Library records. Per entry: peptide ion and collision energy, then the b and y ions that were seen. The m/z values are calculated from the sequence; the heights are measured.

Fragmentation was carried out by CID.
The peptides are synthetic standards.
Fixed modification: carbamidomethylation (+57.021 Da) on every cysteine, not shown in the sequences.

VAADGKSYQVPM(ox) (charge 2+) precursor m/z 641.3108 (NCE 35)
242.1499 (1) = b3
263.1060 (73) = y2
315.1663 (1) = b7++
357.1768 (2) = b4
362.1744 (10) = y3
414.1983 (1) = b5
460.7273 (1) = b9++
463.2260 (1) = y8++
490.2330 (2) = y4
510.2614 (1) = b10++
542.2933 (3) = b6
556.2581 (8) = y10++
558.7878 (4) = b11++
591.7766 (1) = y11++
629.3253 (1) = b7
653.2963 (1) = y5
740.3284 (2) = y6
792.3887 (3) = b8
868.4233 (1) = y7
920.4472 (12) = b9
925.4448 (2) = y8
1019.5156 (100) = b10
1040.4717 (2) = y9
1111.5088 (2) = y10
1116.5684 (1) = b11
1182.5459 (1) = y11

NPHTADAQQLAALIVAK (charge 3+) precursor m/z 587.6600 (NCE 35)
212.1030 (2) = b2
218.1499 (5) = y2
261.1270 (1) = b5++
317.2183 (10) = y3
318.6404 (1) = b6++
343.2340 (1) = y7++
349.1619 (1) = b3
354.1590 (2) = b7++
399.7760 (6) = y8++
418.1883 (21) = b8++
430.3024 (28) = y4
450.2096 (1) = b4
463.8053 (9) = y9++
482.2176 (53) = b9++
521.2466 (5) = b5
527.8346 (1) = y10++
538.7596 (99) = b10++
543.3865 (18) = y5
563.3531 (4) = y11++
574.2782 (53) = b11++
609.7968 (19) = b12++
614.4236 (47) = y6
620.8666 (1) = y12++
636.2736 (3) = b6
656.3852 (1) = y13++
666.3387 (28) = b13++
685.4607 (100) = y7
707.3107 (5) = b7
722.8808 (37) = b14++
772.4150 (29) = b15++
775.4385 (15) = y15++
798.5447 (36) = y8
807.9335 (24) = b16++
835.3693 (10) = b8
926.6033 (12) = y9
963.4279 (5) = b9
1054.6619 (1) = y10
1076.5120 (1) = b10
1147.5491 (1) = b11
1218.5862 (1) = b12

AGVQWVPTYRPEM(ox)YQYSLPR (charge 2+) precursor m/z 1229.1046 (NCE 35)
356.1928 (2) = b4
385.2558 (6) = y3
472.2878 (9) = y4
542.2722 (13) = b5
635.3511 (5) = y5
641.3406 (37) = b6
650.3055 (6) = y10++
728.3561 (5) = y11++
738.3933 (2) = b7
763.4097 (9) = y6
766.3718 (1) = b13++
839.4410 (11) = b8
847.9034 (1) = b14++
860.4116 (1) = y13++
908.9380 (6) = y14++
926.4730 (23) = y7
993.4644 (2) = b16++
1002.5043 (6) = b9
1036.9803 (3) = b17++
1051.5118 (19) = y16++
1073.5084 (46) = y8
1093.5225 (5) = b18++
1115.5411 (3) = y17++
1142.0488 (7) = b19++
1158.6055 (46) = b10
1255.6582 (2) = b11
1299.6038 (29) = y10
1384.7008 (100) = b12
1455.7050 (2) = y11
1531.7362 (5) = b13
1694.7996 (10) = b14
1719.8159 (4) = y13
1816.8687 (4) = y14
1822.8582 (9) = b15
1985.9214 (2) = b16

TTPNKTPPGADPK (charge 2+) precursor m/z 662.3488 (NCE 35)
203.1026 (1) = b2
244.1656 (61) = y2
292.6556 (1) = y6++
322.1741 (1) = b6++
341.1819 (3) = y7++
359.1925 (1) = y3
414.1983 (1) = b4
419.2269 (1) = b8++
447.7376 (1) = b9++
455.7533 (1) = y9++
483.2562 (1) = b10++
487.2511 (1) = y5
512.7747 (1) = y10++
542.2933 (3) = b5
561.3011 (100) = y11++
584.3038 (2) = y6
589.2960 (1) = b12++
611.8250 (3) = y12++
643.3409 (17) = b6
681.3566 (33) = y7
740.3937 (1) = b7
782.4043 (22) = y8
837.4465 (1) = b8
894.4680 (1) = b9
910.4993 (4) = y9
965.5051 (2) = b10
1024.5422 (1) = y10
1080.5320 (86) = b11
1121.5950 (7) = y11
1222.6426 (1) = y12

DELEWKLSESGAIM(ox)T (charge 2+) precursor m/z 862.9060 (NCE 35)
245.0768 (1) = b2
267.1009 (12) = y2
358.1609 (5) = b3
380.1850 (10) = y3
451.2221 (1) = y4
487.2035 (8) = b4
501.2505 (1) = b8++
508.2436 (4) = y5
565.7719 (2) = b9++
595.2756 (30) = y6
609.2878 (3) = b10++
637.7986 (3) = b11++
673.2828 (27) = b5
673.3171 (27) = b12++
684.3292 (7) = y12++
724.3182 (24) = y7
729.8592 (24) = b13++
740.8712 (16) = y13++
801.3777 (15) = b6
803.3769 (100) = b14++
805.3925 (27) = y14++
811.3502 (24) = y8
914.4618 (23) = b7
924.4343 (20) = y9
1001.4938 (23) = b8
1052.5293 (20) = y10
1130.5364 (45) = b9
1217.5685 (12) = b10
1238.6085 (17) = y11
1274.5900 (6) = b11
1345.6271 (20) = b12
1367.6511 (4) = y12
1458.7111 (53) = b13
1480.7352 (1) = y13

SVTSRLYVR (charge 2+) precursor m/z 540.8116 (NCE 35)
175.1190 (36) = y1
187.1077 (11) = b2
266.1479 (1) = b5++
274.1874 (6) = y2
288.1554 (6) = b3
353.7216 (3) = y5++
375.1874 (3) = b4
397.2376 (6) = y6++
404.2216 (1) = b7++
437.2507 (16) = y3
447.7614 (9) = y7++
497.2956 (3) = y8++
550.3348 (29) = y4
644.3726 (8) = b6
706.4359 (3) = y5
793.4679 (3) = y6
807.4359 (32) = b7
894.5156 (3) = y7
906.5043 (100) = b8

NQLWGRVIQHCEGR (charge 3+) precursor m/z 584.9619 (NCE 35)
175.1190 (2) = y1
181.0951 (1) = y3++
232.1404 (4) = y2
243.1088 (13) = b2
261.1105 (1) = y4++
329.6399 (1) = y5++
356.1928 (10) = b3
361.1830 (2) = y3
378.2010 (1) = b6++
393.6692 (1) = y6++
427.7352 (5) = b7++
450.2112 (2) = y7++
484.2773 (5) = b8++
521.2137 (9) = y4
542.2722 (8) = b4
548.3065 (5) = b9++
599.2936 (1) = b5
606.3068 (19) = y10++
616.8360 (2) = b10++
658.2726 (10) = y5
696.8513 (2) = b11++
699.3464 (64) = y11++
755.8884 (100) = y12++
761.3726 (4) = b12++
786.3312 (6) = y6
789.8834 (1) = b13++
854.4631 (3) = b7
899.4152 (1) = y7
967.5472 (3) = b8
998.4836 (1) = y8
1095.6058 (1) = b9
1392.6953 (1) = b11

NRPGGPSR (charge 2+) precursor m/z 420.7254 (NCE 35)
175.1190 (17) = y1
213.1164 (2) = b4++
237.1270 (9) = y5++
262.1510 (1) = y2
271.1513 (36) = b2
285.6534 (11) = y6++
290.1535 (2) = b6++
333.6695 (3) = b7++
359.2037 (4) = y3
363.7039 (10) = y7++
368.2041 (11) = b3
416.2252 (2) = y4
425.2256 (1) = b4
473.2467 (5) = y5
482.2470 (7) = b5
570.2994 (100) = y6
579.2997 (3) = b6
666.3318 (13) = b7
726.4006 (1) = y7

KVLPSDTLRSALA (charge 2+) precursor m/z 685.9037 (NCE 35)
203.1390 (1) = y2
228.1707 (1) = b2
274.1761 (1) = y3
320.6869 (1) = b6++
341.2547 (13) = b3
361.2082 (1) = y4
366.2242 (1) = y7++
371.2107 (2) = b7++
438.3075 (1) = b4
467.2536 (4) = y9++
515.7800 (15) = y10++
517.3093 (3) = y5
525.3395 (3) = b5
549.3193 (1) = b10++
572.3220 (26) = y11++
584.8379 (9) = b11++
621.8563 (5) = y12++
630.3933 (3) = y6
640.3665 (23) = b6
641.3799 (40) = b12++
731.4410 (22) = y7
741.4141 (1) = b7
846.4680 (6) = y8
854.4982 (1) = b8
933.5000 (5) = y9
1010.5993 (1) = b9
1030.5527 (100) = y10
1097.6313 (1) = b10
1143.6368 (22) = y11
1168.6685 (2) = b11
1242.7052 (9) = y12
1281.7526 (1) = b12

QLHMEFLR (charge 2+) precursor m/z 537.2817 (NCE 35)
175.1190 (13) = y1
242.1499 (2) = b2
255.6283 (1) = b4++
288.2030 (97) = y2
348.1809 (1) = y5++
379.2088 (1) = b3
393.6838 (1) = b6++
450.2258 (2) = b7++
473.2524 (29) = y7++
510.2493 (6) = b4
564.3140 (1) = y4
639.2919 (4) = b5
695.3545 (2) = y5
786.3604 (100) = b6
832.4134 (4) = y6
899.4444 (15) = b7
945.4975 (2) = y7

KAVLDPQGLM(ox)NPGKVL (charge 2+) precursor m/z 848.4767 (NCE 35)
299.2078 (3) = b3
359.2653 (1) = y3
412.2918 (11) = b4
416.2867 (1) = y4
444.2546 (1) = y8++
513.3395 (10) = y5
527.3188 (78) = b5
535.2892 (1) = b10++
536.7946 (1) = y10++
585.3210 (4) = y11++
592.3106 (1) = b11++
624.3715 (2) = b6
627.3824 (5) = y6
640.8370 (2) = b12++
669.3477 (5) = b13++
699.3765 (3) = y13++
733.3952 (14) = b14++
748.9107 (2) = y14++
752.4301 (9) = b7
774.4178 (20) = y7
782.9294 (80) = b15++
809.4516 (1) = b8
887.5019 (1) = y8
922.5356 (5) = b9
944.5234 (6) = y9
1069.5710 (7) = b10
1072.5819 (1) = y10
1169.6348 (100) = y11
1183.6140 (18) = b11
1280.6667 (1) = b12
1284.6616 (9) = y12
1337.6882 (2) = b13
1397.7457 (4) = y13
1465.7832 (1) = b14
1496.8141 (1) = y14
1567.8512 (1) = y15

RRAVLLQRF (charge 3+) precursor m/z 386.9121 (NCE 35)
157.1084 (20) = b2++
166.0863 (53) = y1
192.6269 (16) = b3++
242.1611 (14) = b4++
282.1686 (14) = y4++
298.7032 (28) = b5++
355.2452 (71) = b6++
388.2449 (1) = y6++
419.2745 (100) = b7++
423.7634 (9) = y7++
450.2459 (83) = y3
483.3150 (4) = b4
501.8140 (1) = y8++
563.3300 (90) = y4
596.3991 (1) = b5
676.4141 (23) = y5
709.4832 (2) = b6
775.4825 (7) = y6
846.5196 (6) = y7